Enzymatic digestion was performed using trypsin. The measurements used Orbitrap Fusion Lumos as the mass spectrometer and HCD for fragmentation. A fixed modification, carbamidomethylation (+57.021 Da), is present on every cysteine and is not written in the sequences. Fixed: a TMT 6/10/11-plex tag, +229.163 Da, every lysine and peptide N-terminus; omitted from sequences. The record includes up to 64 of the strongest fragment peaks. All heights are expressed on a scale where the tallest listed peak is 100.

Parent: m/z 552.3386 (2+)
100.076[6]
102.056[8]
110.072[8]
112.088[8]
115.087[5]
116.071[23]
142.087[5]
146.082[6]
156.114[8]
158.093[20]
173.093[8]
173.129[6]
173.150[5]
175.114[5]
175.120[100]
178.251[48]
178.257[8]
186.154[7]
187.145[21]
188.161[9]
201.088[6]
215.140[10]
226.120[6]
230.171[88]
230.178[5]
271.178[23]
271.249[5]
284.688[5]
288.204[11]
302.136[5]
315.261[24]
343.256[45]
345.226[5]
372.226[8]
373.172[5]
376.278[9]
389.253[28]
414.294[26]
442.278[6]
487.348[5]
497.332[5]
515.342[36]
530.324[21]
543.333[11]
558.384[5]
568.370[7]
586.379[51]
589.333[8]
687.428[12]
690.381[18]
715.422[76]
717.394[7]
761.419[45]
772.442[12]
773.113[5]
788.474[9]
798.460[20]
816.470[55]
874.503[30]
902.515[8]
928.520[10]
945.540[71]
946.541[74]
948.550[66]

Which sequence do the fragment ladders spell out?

Precursor: m/z 552.3386; charge: 2+; neutral mass: 1102.663 Da.

y series | from C-terminus | start H2O + H+ (19.018):
y1 175.120: +156.102 = R
y2 288.204: +113.084 = L/I
y3 389.253: +101.049 = T
y5 589.333: +200.080 = perhaps A + E (order unknown)
y6 690.381: +101.048 = T
y7 761.419: +71.038 = A
Whole peptide (MH+) minus the last y ion: 342.25 = L/I with the terminal +229.16

b ions in order from the N-terminus, measured from a proton (1.007):
b1 343.256: +342.249 = L/I with the terminal +229.16
b2 414.294: +71.038 = A
b3 515.342: +101.048 = T
b4 586.379: +71.037 = A
b5 715.422: +129.043 = E
b6 816.470: +101.048 = T
Interval from the last b ion to the full peptide (MH+ less H2O): 269.19 = perhaps L/I + R (order unknown)

Match = LATAETIR, mass (calc.) = 1102.655 Da. The mass differences alone cannot distinguish L from I.

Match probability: 99%
Ions assigned: 175.120 is y1 | 288.204 is y2 | 389.253 is y3 | 589.333 is y5 | 690.381 is y6 | 761.419 is y7 | 343.256 is b1 | 414.294 is b2 | 515.342 is b3 | 586.379 is b4 | 715.422 is b5 | 816.470 is b6 | 158.093 is y1-NH3 | 271.178 is y2-NH3 | 372.226 is y3-NH3 | 497.332 is b3-H2O | 568.370 is b4-H2O | 798.460 is b6-H2O | 315.261 is a1 | 487.348 is a3 | 558.384 is a4 | 687.428 is a5 | 788.474 is a6 | 543.333 is precursor-H2O++ | 173.093 is int AT | 187.145 is int TI-CO | 201.088 is int AE | 215.140 is int TI | 302.136 is int TAE | 373.172 is int ATAE | 102.056 is imm(E) | 112.088 is imm(R-NH3) | 230.171 is cleaved tag